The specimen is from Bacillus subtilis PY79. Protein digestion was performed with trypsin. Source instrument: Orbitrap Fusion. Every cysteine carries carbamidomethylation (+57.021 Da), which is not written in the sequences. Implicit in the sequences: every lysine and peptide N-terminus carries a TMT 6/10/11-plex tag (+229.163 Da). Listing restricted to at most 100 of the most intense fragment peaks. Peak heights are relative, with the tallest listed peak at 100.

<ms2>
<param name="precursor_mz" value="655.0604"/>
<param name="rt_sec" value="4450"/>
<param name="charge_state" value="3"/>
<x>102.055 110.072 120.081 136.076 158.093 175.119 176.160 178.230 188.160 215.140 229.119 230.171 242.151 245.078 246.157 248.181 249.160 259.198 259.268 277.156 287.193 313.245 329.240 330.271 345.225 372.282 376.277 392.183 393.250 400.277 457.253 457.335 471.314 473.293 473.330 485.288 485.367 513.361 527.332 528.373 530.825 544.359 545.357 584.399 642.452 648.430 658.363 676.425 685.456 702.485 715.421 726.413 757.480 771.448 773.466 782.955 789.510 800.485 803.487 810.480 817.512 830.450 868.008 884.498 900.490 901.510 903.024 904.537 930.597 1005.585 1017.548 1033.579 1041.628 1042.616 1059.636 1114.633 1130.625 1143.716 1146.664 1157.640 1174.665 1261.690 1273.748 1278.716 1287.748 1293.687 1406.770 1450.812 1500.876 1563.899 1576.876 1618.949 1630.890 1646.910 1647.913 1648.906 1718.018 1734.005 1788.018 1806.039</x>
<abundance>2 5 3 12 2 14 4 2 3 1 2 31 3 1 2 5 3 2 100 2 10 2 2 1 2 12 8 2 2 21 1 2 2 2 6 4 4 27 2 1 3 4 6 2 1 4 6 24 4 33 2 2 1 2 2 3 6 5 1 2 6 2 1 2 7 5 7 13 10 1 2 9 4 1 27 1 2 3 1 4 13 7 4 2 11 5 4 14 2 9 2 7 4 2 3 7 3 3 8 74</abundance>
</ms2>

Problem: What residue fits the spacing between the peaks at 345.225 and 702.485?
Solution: Gap of 357.260 observed, consistent with residue mass 357.258 for lysine (K) with a TMT 6/10/11-plex tag.

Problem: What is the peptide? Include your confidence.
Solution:
- GIIYIDEIDKVAR: very high

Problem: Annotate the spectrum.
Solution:
  175.119 y1
  246.157 y2
  345.225 y3
  702.485 y4
  817.512 y5
  930.597 y6
  1059.636 y7
  1174.665 y8
  1287.748 y9
  1450.812 y10
  1563.899 y11
  287.193 b1
  400.277 b2
  513.361 b3
  676.425 b4
  789.510 b5
  904.537 b6
  1033.579 b7
  1146.664 b8
  1261.690 b9
  1618.949 b10
  1718.018 b11
  158.093 y1-NH3
  685.456 y4-NH3
  800.485 y5-NH3
  1041.628 y7-H2O
  1042.616 y7-NH3
  1157.640 y8-NH3
  259.198 a1
  372.282 a2
  485.367 a3
  648.430 a4
  1005.585 a7
  229.119 internal ID
  245.078 internal DE
  249.160 internal IY-CO
  277.156 internal IY
  392.183 internal YID
  457.335 internal KV
  473.293 internal DK
  528.373 internal KVA
  715.421 internal EIDK
  102.055 imm E
  136.076 imm Y
  230.171 intact tag

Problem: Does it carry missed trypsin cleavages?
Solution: Missed cleavages: 1; C-terminal to K10.